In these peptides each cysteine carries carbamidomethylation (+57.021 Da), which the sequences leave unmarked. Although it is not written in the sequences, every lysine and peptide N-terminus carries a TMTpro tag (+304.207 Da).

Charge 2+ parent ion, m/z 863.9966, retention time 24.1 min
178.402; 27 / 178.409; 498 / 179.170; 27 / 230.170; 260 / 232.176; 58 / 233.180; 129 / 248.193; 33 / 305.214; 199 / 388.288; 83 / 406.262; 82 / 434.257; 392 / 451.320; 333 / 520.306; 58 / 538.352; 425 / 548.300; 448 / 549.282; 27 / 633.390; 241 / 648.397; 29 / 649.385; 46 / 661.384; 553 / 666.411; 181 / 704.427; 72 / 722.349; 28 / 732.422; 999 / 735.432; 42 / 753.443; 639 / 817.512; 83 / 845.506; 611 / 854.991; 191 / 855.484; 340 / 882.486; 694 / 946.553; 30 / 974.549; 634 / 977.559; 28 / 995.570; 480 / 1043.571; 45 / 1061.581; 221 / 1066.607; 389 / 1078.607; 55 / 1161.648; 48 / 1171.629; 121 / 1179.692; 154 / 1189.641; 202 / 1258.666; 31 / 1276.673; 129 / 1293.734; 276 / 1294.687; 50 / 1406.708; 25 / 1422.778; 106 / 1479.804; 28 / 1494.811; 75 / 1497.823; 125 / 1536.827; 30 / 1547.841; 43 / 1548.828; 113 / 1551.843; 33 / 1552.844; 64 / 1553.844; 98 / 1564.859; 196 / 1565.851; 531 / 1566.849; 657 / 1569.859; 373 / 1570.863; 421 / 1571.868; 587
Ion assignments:
451.320 → y1
538.352 → y2
666.411 → y3
753.443 → y4
882.486 → y5
995.570 → y6
1066.607 → y7
1179.692 → y8
1293.734 → y9
434.257 → b1
548.300 → b2
661.384 → b3
732.422 → b4
845.506 → b5
974.549 → b6
1061.581 → b7
1189.641 → b8
1276.673 → b9
648.397 → y3-H2O
649.385 → y3-NH3
735.432 → y4-H2O
977.559 → y6-H2O
1043.571 → b7-H2O
1171.629 → b8-H2O
1258.666 → b9-H2O
406.262 → a1
520.306 → a2
633.390 → a3
704.427 → a4
817.512 → a5
946.553 → a6
1161.648 → a8
854.991 → p-H2O++
855.484 → p-NH3++
305.214 → whole tag
Putative peptide: ENLAIESQSK
ID confidence: very high
Elemental formula: C62[13C]14H129N15[15N]4O25
Bonds covered: 9 of 9
Protein: Centromere protein U (CENPU, Q71F23)
Precursor neutral mass: 1725.979 Da
Order not shown by the fragments: none

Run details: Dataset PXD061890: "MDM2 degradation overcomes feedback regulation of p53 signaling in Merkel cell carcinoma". Material from Homo sapiens was analysed. The protease here was trypsin. Run on Orbitrap Fusion Lumos, fragmented with HCD.